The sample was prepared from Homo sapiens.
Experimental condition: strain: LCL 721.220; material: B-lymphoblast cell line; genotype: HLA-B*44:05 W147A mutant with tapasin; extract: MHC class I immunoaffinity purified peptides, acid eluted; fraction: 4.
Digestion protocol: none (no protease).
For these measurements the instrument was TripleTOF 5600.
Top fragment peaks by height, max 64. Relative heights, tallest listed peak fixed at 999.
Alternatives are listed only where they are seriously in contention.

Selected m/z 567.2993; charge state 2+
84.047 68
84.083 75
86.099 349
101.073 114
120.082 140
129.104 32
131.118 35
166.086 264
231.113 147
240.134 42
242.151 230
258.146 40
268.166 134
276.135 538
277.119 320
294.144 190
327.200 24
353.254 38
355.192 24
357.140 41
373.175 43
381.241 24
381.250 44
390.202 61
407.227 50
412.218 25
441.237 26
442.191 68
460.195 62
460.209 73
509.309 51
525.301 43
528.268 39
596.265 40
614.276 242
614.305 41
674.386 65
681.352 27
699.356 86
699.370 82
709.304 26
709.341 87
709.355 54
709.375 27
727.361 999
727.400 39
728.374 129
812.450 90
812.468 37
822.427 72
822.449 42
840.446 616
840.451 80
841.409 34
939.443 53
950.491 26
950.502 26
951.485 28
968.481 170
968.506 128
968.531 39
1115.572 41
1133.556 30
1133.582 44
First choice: KEDSPGLLQF
Confidence: high, 99%
Alternative assignments: none close
Modifications: none
Chemical formula: C51H80N12O17
Calculated mass: 1132.5764 Da
Precursor error: +6.7 ppm
Backbone bonds with an ion: 7 of 9
Protein's organism: Homo sapiens
Neutral mass: 1132.584 Da
Fragment matches: 166.09 (y(1)) | 294.14 (y(2)) | 407.23 (y(3)) | 674.39 (y(6)) | 258.15 (b(2)) | 373.18 (b(3)) | 460.21 (b(4)) | 614.28 (b(6)) | 727.36 (b(7)) | 840.45 (b(8)) | 968.51 (b(9)) | 276.14 (y(2)-H2O) | 277.12 (y(2)-NH3) | 390.20 (y(3)-NH3) | 240.13 (b(2)-H2O) | 442.19 (b(4)-H2O) | 596.27 (b(6)-H2O) | 709.36 (b(7)-H2O) | 822.43 (b(8)-H2O) | 412.22 (b(8)-NH3^2) | 950.49 (b(9)-H2O) | 951.49 (b(9)-NH3) | 699.37 (a(7)) | 812.45 (a(8)) | 1133.58 (precursor) | 242.15 (int LQ) | 268.17 (int PGL) | 355.19 (int SPGL) | 357.14 (int DSPG) | 381.25 (int PGLL) | 509.31 (int PGLLQ) | 84.05 (E-H2O immonium) | 84.08 (K-NH3 immonium) | 101.07 (Q immonium) | 120.08 (F immonium) | 728.37 (b(7) 13C)